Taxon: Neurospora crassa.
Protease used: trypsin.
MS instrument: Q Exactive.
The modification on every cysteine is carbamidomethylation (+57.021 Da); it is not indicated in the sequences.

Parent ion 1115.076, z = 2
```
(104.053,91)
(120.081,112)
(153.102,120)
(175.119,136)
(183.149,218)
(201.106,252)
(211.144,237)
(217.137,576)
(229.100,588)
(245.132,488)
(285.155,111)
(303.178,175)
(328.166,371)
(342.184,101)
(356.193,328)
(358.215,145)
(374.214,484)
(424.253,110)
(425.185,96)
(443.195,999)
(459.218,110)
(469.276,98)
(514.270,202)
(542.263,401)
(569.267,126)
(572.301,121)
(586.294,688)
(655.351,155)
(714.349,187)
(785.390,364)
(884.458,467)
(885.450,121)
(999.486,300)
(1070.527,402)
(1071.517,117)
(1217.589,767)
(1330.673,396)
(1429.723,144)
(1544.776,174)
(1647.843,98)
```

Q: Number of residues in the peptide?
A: 20 residues long.

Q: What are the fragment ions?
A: 175.119 [y1] | 374.214 [y3] | 586.294 [y5] | 714.349 [y6] | 785.390 [y7] | 884.458 [y8] | 999.486 [y9] | 1070.527 [y10] | 1217.589 [y11] | 1330.673 [y12] | 1544.776 [y14] | 245.132 [b2] | 358.215 [b3] | 569.267 [y5-NH3] | 217.137 [a2] | 183.149 [internal-LP-CO] | 201.106 [internal-PM-CO] | 211.144 [internal-LP] | 229.100 [internal-PM] | 328.166 [internal-PMV] | 342.184 [internal-LPM] | 443.195 [internal-PMVD] | 542.263 [internal-PMVDV] | 655.351 [internal-PMVDVI] | 104.053 [imm. M] | 120.081 [imm. F]

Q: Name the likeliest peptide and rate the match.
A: {"MLLPMVDVIFADVAQPDQAR": 0.99}

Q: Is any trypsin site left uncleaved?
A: Zero missed sites.

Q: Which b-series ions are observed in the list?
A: b2 and b3.

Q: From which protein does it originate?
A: rRNA 2'-O-methyltransferase fibrillarin (nop-1, Q9HE26), residues 227 to 246.